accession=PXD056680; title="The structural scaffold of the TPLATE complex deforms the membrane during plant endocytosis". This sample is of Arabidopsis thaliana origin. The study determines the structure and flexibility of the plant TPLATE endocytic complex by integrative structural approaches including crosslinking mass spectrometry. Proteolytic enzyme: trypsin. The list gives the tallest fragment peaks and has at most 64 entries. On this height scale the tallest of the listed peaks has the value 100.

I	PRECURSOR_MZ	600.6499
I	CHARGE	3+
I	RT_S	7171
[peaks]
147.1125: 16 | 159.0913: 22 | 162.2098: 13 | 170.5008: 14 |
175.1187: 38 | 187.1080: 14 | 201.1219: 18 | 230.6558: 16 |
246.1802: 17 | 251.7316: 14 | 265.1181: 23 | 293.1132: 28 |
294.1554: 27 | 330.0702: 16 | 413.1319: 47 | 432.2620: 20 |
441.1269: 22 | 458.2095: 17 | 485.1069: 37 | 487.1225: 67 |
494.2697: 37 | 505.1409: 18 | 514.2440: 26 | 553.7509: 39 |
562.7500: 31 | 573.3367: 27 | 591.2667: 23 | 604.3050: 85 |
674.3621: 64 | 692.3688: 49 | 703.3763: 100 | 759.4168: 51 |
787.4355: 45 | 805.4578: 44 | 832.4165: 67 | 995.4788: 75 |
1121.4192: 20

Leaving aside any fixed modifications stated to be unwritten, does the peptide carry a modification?
None.

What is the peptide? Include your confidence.
GVHLSPTIYEVGDWVK
Match confidence: 0.99

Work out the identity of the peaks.
y_1: 147.1125
immonium W: 159.0913
int LS: 201.1219
y_2: 246.1802
int YE-CO: 265.1181
int YE: 293.1132
b_3: 294.1554
y_3: 432.2620
b_5: 494.2697
y_5: 604.3050
b_7-H2O: 674.3621
b_7: 692.3688
y_6: 703.3763
b_8-H2O: 787.4355
b_8: 805.4578
y_7: 832.4165
y_8: 995.4788

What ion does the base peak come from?
m/z 703.3763 is labelled y_6, which refers to the last 6 residues (VGDWVK), charge 1+.